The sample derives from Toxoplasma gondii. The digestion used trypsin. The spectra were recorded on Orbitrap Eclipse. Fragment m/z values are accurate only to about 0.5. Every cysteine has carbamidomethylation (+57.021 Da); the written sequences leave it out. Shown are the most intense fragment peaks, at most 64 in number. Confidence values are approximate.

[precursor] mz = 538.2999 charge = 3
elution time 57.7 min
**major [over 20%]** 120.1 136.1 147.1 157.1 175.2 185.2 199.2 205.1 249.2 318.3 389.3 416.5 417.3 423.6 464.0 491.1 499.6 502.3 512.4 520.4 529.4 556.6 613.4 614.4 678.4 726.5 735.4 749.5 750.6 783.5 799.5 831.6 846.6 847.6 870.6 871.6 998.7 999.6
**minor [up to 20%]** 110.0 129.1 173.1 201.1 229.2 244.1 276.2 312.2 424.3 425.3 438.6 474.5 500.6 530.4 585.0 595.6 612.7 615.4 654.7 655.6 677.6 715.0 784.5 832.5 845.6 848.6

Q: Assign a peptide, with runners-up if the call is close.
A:
#1 LAGM[+15.9949]ILQSGLTSIHR | 0.99

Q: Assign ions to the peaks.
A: y1 175.2 | y2 312.2 | y3 425.3 | y4 512.4 | y5 613.4 | y6 726.5 | y7 783.5 | y8 870.6 | y9 998.7 | y10++ 556.6 | y13++ 715.0 | y14++ 750.6 | b2 185.2 | b4 389.3 | b5 502.3 | immonium H 110.0 | y5 iso1 614.4 | y7 iso1 784.5 | y8 iso1 871.6 | y9 iso1 999.6

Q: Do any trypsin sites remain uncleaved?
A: No missed cleavages.

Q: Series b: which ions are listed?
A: b2, b4 and b5.

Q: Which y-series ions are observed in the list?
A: y1, y2, y3, y4, y5, y6, y7, y8, y9, y10, y13 and y14.

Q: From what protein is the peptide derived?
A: Alpha/beta hydrolase, putative (TGME49_262490, S8F1M9), residues 139 to 153.